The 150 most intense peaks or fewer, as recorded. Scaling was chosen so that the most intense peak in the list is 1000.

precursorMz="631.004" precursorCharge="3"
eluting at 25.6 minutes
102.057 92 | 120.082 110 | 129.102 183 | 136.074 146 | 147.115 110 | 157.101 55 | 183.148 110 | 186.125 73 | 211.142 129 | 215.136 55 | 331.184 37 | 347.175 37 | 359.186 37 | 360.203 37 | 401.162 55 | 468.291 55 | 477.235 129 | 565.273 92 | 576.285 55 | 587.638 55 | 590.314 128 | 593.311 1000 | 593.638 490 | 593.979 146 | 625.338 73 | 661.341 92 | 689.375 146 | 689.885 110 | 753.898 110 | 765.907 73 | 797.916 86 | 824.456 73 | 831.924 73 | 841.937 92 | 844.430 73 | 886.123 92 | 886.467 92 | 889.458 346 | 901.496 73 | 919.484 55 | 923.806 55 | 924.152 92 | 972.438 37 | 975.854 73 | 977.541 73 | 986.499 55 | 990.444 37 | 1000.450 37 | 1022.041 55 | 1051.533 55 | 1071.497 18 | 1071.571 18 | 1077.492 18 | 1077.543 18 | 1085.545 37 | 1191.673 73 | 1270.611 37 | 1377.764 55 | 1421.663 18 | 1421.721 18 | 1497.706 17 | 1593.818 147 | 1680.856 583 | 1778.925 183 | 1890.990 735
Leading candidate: LPSSEWTISERPFTIK - 99%
Mods: none
Calculated monoisotopic mass: 1889.9887 Da
Share of listed intensity explained: 53%
Cleavages seen: 8 of 15
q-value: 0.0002
Stretches of unproven order: T7-I8, S9-I15
Ion assignments: y15+++ 593.311; p+ 1890.990; y14+ 1680.856; y15++ 889.458; y1-H2O+ 129.102; y13+ 1593.818; y11++ 689.375; b2+ 211.142; immonium F 120.082; y1+ 147.115; a2+ 183.148; y12++ 753.898; p-NH3+++ 625.338; y14-H2O++ 831.924; y8+ 977.541; y10+ 1191.673; y11+ 1377.764

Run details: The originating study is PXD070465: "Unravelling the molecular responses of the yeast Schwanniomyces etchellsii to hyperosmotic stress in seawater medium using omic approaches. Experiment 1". Experimental condition: organism: Schwanniomyces etchellsii; strain: CECT 11406; material: yeast cells. The protease used was trypsin. Mass spectrometer: TripleTOF 6600+.